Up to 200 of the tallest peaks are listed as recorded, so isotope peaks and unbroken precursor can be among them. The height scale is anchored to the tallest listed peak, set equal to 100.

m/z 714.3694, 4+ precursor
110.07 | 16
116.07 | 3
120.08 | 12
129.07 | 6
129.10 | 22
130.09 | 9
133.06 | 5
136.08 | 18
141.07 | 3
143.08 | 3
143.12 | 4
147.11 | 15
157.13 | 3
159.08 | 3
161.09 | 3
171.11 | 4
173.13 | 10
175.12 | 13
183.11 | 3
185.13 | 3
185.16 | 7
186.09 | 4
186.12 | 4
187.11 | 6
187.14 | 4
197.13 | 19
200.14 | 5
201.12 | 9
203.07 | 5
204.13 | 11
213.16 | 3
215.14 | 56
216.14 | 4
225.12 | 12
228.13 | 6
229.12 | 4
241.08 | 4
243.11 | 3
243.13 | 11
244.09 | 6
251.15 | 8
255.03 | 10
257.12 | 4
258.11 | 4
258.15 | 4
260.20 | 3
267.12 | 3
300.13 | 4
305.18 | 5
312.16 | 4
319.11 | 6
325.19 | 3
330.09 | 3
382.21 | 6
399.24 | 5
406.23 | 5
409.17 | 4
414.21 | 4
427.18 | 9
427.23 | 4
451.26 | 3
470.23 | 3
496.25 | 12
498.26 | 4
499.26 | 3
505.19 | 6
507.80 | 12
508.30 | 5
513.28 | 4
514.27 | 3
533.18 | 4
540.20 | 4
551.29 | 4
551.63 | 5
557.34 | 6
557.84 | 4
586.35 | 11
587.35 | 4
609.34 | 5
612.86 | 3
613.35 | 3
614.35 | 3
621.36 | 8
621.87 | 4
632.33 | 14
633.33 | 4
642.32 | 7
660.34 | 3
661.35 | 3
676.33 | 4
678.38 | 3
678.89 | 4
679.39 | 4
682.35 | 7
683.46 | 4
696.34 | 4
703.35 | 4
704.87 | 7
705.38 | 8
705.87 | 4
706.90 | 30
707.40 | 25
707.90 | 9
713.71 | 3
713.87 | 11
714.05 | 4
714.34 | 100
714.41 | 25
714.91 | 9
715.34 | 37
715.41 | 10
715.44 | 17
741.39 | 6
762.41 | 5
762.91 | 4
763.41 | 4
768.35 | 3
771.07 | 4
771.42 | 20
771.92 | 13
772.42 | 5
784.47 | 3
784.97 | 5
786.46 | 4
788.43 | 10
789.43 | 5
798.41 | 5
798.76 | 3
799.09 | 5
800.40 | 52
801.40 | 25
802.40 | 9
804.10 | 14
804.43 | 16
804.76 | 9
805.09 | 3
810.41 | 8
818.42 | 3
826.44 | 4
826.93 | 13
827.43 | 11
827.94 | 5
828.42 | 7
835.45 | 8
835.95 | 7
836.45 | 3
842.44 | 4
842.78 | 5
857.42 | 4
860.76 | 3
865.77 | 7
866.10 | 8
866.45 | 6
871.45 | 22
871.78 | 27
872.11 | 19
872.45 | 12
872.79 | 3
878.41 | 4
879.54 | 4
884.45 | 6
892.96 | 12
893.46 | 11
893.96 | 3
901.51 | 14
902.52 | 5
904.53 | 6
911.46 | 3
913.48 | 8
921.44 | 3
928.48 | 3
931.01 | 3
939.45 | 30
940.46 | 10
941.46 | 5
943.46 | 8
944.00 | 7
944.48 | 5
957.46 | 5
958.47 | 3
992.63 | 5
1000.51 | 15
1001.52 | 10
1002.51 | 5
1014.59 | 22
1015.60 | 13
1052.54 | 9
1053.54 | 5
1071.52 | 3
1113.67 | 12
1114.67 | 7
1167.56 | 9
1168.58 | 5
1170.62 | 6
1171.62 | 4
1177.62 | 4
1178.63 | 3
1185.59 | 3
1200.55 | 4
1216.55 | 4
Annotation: 147.11 [y1], 204.13 [y2], 305.18 [y3], 406.23 [y4], 632.33 [y6], 788.43 [y7], 901.51 [y8], 451.26 [y8(2+)], 1014.59 [y9], 507.80 [y9(2+)], 1113.67 [y10], 557.34 [y10(2+)], 621.36 [y11(2+)], 678.38 [y12(2+)], 706.90 [y13(2+)], 771.42 [y14(2+)], 835.45 [y15(2+)], 892.96 [y16(2+)], 771.07 [y20(3+)], 804.10 [y21(3+)], 842.44 [y22(3+)], 871.45 [y23(3+)], 243.13 [b2], 828.42 [b7], 957.46 [b8], 884.45 [b23(3+)], 129.10 [y1-18], 130.09 [y1-17], 186.12 [y2-18], 187.11 [y2-17], 612.86 [y11-17(2+)], 762.41 [y14-18(2+)], 826.44 [y15-18(2+)], 826.93 [y15-17(2+)], 225.12 [b2-18], 312.16 [b3-18], 427.18 [b4-18], 682.35 [b6-18], 810.41 [b7-18], 939.45 [b8-18], 470.23 [b8-18(2+)], 1052.54 [b9-18], 1167.56 [b10-18], 215.14 [a2], 141.07 [internal TG-18], 159.08 [internal TG], 173.13 [internal LS-28], 183.11 [internal LS-18], 185.16 [internal VI-28], 200.14 [internal QV-28], 201.12 [internal LS], 203.07 [internal SD], 213.16 [internal VI], 228.13 [internal QV], 229.12 [internal LD], 243.11 [internal NQ], 244.09 [internal DQ], 258.11 [internal QE], 300.13 [internal GNQ], 414.21 [internal RQE], 513.28 [internal VRQE], 216.14 [a2 13C], 508.30 [y9(2+) 13C], 557.84 [y10(2+) 13C], 613.35 [y11-17(2+) 13C], 621.87 [y11(2+) 13C], 633.33 [y6 13C], 678.89 [y12(2+) 13C], 679.39 [y12(2+) 13C2], 707.40 [y13(2+) 13C], 707.90 [y13(2+) 13C2], 771.92 [y14(2+) 13C], 772.42 [y14(2+) 13C2], 789.43 [y7 13C], 804.43 [y21(3+) 13C], 804.76 [y21(3+) 13C2], 805.09 [y21(3+) 13C3], 827.43 [y15-17(2+) 13C], 827.94 [y15-17(2+) 13C2], 835.95 [y15(2+) 13C], 836.45 [y15(2+) 13C2], 842.78 [y22(3+) 13C], 871.78 [y23(3+) 13C], 872.11 [y23(3+) 13C2], 872.45 [y23(3+) 13C3], 893.46 [y16(2+) 13C], 893.96 [y16(2+) 13C2], 940.46 [b8-18 13C], 941.46 [b8-18 13C2], 1015.60 [y9 13C], 1053.54 [b9-18 13C], 1114.67 [y10 13C]
Putative IDs:
1. ELSDVRQELDQEGNQVILRPETTGK | 0.99
PTMs: none; Calculated mass: 2853.4468 Da; Error: +0.6 ppm; Matched intensity: 51%; Bonds covered: 21 of 24; Taxon: Dehalobacter restrictus; Order not shown by the fragments: E1-L2, R6-Q7, P20-E21

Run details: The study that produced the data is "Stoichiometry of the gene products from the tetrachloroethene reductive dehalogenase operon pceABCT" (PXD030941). Source species: Dehalobacter restrictus. The digest was prepared with trypsin. The measurements used Orbitrap Exploris 480 as the mass spectrometer and HCD for fragmentation.